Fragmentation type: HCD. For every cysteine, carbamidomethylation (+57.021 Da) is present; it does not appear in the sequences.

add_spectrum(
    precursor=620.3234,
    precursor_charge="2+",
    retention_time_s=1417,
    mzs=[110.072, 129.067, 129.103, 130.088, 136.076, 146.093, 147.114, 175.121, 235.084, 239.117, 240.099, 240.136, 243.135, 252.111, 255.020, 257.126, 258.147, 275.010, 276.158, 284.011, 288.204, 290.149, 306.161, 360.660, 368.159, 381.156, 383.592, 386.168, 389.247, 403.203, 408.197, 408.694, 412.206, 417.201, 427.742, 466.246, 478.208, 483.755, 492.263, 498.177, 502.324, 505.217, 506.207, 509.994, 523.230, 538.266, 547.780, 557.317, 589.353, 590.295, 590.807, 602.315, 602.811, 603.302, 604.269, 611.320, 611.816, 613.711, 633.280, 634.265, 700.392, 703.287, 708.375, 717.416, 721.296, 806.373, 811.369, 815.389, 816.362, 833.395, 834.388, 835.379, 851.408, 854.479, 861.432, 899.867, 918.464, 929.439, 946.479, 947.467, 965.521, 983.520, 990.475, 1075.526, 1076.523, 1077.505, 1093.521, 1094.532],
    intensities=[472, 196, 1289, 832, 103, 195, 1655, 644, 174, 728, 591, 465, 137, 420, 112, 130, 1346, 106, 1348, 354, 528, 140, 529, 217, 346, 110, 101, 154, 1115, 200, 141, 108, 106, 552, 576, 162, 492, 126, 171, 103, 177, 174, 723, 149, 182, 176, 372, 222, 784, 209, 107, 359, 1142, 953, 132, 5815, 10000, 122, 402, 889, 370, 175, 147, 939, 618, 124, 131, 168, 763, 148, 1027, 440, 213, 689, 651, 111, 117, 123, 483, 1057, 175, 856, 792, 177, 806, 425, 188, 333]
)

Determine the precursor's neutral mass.
The expression (m/z − 1.00728) × 2 evaluates to 1238.632 Da.

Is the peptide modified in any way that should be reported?
No, none to report.

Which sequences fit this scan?
* QQEHQSLLEK - near certain, 99%

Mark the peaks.
110.07 (immonium H); 129.10 (y1-H2O); 130.09 (y1-NH3); 147.11 (y1); 239.12 (b2-H2O); 240.10 (b2-NH3); 243.14 (internal-LE); 257.13 (b2); 258.15 (y2-H2O); 276.16 (y2); 360.66 (b6-H2O 2+); 368.16 (b3-H2O); 386.17 (b3); 389.25 (y3); 417.20 (b7-H2O 2+); 427.74 (y7 2+); 466.25 (internal-HQSL); 483.76 (y8-NH3 2+); 492.26 (y8 2+); 502.32 (y4); 505.22 (b4-H2O); 506.21 (b4-NH3); 523.23 (b4); 538.27 (b9-H2O 2+); 547.78 (y9-NH3 2+); 589.35 (y5); 611.32 (p-H2O 2+); 611.82 (p-NH3 2+); 633.28 (b5-H2O); 634.27 (b5-NH3); 700.39 (y6-NH3); 717.42 (y6); 721.30 (b6-NH3); 833.40 (b7-H2O); 834.39 (b7-NH3); 851.41 (b7); 854.48 (y7); 946.48 (b8-H2O); 947.47 (b8-NH3); 965.52 (y8-H2O); 983.52 (y8); 1075.53 (b9-H2O); 1093.52 (b9); 1094.53 (y9-NH3)

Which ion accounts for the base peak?
m/z: 611.816 | Ion: p-NH3 2+ | Description: the whole peptide after loss of ammonia

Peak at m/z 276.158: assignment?
You are looking at y2 at m/z 276.158, which corresponds to the last 2 residues (EK), charge 1+.

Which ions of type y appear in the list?
y1, y2, y3, y4, y5, y6, y7 and y8.